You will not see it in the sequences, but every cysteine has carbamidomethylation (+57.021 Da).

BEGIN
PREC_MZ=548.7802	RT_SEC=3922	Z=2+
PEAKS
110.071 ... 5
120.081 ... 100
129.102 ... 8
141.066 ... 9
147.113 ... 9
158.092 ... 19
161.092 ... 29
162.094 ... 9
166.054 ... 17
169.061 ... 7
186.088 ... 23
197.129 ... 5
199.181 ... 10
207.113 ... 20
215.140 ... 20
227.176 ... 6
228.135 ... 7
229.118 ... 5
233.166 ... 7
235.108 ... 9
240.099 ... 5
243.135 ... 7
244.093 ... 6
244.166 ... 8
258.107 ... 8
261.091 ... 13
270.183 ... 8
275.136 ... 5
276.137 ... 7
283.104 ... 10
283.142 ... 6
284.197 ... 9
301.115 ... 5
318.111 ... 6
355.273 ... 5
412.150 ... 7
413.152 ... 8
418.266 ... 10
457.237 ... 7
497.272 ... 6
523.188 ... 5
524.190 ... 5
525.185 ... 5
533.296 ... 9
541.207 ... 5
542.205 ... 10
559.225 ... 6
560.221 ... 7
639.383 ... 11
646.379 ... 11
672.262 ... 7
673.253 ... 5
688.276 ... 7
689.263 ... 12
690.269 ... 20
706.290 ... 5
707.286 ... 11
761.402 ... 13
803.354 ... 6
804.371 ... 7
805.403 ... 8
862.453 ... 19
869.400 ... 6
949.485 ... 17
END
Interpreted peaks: 147.113 -> y1 +K, 418.266 -> y4 +SAI, 533.296 -> y5 +D, 646.379 -> y6 +I, 761.402 -> y7 +D, 862.453 -> y8 +T, 949.485 -> y9 +S, 235.108 -> b2 +FS, 129.102 -> y1-H2O, 207.113 -> a2, 120.081 -> imm(F)
Possible identities:
  FSTDIDSAIK: 0.99
Elemental formula: C48H77N11O18
Calculated monoisotopic mass: 1095.5448 Da
Precursor mass error: +0.9 ppm
Share of listed intensity explained: 33%
Protein's organism: Danio rerio
Neutral mass: 1095.546 Da
Order not fixed by the main ion series: S7-I9

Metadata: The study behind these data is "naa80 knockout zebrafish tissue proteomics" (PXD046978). The sample derives from Danio rerio. Zebrafish carrying CRISPR knockout alleles of naa80, the actin N-terminal acetyltransferase, were used to test whether Naa80 acetylates actins in vivo. Skeletal muscle, heart and gut from wild-type, heterozygous and homozygous (two allele) adult fish were analysed by shotgun proteomics to read actin N-terminal acetylation status. Conditions of this sample: material: gut; genotype: wild type. Digestion protease: trypsin. Tandem mass spectra were obtained on Orbitrap Exploris 480 by means of HCD fragmentation.